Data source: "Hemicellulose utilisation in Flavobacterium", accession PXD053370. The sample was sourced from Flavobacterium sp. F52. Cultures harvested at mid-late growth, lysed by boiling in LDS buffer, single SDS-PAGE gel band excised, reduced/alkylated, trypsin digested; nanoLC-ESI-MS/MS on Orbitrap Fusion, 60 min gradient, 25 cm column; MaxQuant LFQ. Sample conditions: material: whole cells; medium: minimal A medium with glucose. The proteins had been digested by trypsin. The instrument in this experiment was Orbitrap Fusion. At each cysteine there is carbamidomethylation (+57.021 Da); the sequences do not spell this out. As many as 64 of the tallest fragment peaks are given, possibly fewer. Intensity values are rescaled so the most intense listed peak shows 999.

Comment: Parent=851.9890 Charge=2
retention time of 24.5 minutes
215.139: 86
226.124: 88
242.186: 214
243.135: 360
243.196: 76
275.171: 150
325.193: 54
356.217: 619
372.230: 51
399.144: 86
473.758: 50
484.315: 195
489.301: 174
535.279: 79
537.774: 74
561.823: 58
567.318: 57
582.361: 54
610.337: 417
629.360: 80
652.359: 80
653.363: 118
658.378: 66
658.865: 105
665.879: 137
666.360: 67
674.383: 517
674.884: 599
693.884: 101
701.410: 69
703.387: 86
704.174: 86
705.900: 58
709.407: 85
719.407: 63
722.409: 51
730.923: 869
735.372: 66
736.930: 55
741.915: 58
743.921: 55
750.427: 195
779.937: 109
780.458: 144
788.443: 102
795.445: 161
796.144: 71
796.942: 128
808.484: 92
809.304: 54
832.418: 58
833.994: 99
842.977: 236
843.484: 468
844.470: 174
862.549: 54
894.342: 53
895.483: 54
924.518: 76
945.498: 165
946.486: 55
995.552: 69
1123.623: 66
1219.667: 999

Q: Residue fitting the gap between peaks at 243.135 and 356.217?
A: The gap amounts to 113.082; the matching residue is leucine or isoleucine (L/I) at residue mass 113.084.

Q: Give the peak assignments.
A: 275.171 -> y3 +AGK, 489.301 -> y5 +TI, 652.359 -> y6 +Y, 780.458 -> y7 +K, 895.483 -> y8 +D, 1219.667 -> y11 +PQV, 610.337 -> y11^2, 674.383 -> y12^2 +K, 730.923 -> y13^2 +I, 795.445 -> y14^2 +E, 243.135 -> b2 +IE, 356.217 -> b3 +I, 484.315 -> b4 +K, 808.484 -> b7 +PQV, 750.427 -> b13^2, 665.879 -> y12-NH3^2, 722.409 -> y13-NH3^2, 705.900 -> b12-H2O^2, 741.915 -> b13-NH3^2, 215.139 -> a2, 842.977 -> precursor-H2O^2, 843.484 -> precursor-NH3^2, 242.186 -> internal IK, 674.884 -> y12^2 13C

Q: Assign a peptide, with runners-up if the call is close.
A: IEIKPQVDKYTIAGK (99%)

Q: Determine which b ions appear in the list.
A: b2, b3, b4, b7 and b13.

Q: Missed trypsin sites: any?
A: 1 (after K9).